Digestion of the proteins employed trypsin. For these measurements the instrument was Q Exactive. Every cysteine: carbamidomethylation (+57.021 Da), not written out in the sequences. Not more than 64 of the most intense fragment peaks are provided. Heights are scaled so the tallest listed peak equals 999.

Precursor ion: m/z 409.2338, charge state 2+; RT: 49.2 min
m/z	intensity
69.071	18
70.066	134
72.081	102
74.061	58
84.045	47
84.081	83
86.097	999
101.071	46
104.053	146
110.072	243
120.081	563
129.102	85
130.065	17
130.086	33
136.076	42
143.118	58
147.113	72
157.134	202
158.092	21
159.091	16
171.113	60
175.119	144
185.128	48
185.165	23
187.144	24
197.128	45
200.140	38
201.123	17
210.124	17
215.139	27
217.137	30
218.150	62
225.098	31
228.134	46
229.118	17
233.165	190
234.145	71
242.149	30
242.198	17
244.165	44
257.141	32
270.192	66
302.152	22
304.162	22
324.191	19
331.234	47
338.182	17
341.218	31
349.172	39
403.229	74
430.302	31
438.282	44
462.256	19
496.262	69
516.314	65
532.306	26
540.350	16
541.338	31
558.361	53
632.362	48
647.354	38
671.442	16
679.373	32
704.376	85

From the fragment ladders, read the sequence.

Precursor at m/z 409.2338 and 2+, hence neutral mass 816.453 Da.

The y-ion series, read from the C-terminus, with a start of 19.018 (water plus a proton):
y1 175.119: +156.101 = R
y2 304.162: +129.043 = E
y3 403.229: +99.067 = V
y4 516.314: +113.085 = L/I
y5 647.354: +131.040 = M
y6 704.376: +57.022 = G
Taking the last y ion from MH+ leaves 113.08 = L/I

b series, reading in from the N-terminus, initial value a proton (1.007):
b2 171.113: +170.106 = a gap (could be A + V, or G + L/I, in either order)
b3 302.152: +131.039 = M

The sequence assigned to this spectrum is LGMLVER, and its computed mass is 816.453 Da. These steps cannot tell L from I.

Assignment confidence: 99%
Assignments:
72.081,imm(V)
84.045,imm(E-H2O)
86.097,imm(L/I)
104.053,imm(M)
143.118,a2
158.092,y1-NH3
171.113,b2
175.119,y1
302.152,b3
304.162,y2
403.229,y3
516.314,y4
647.354,y5
704.376,y6
Likely co-fragmented peptide: ALGLIDSK [z=2] - y1 147.113, b2 185.128, y2 234.145, b3 242.149, y3 349.172, y4 462.256, y6 632.362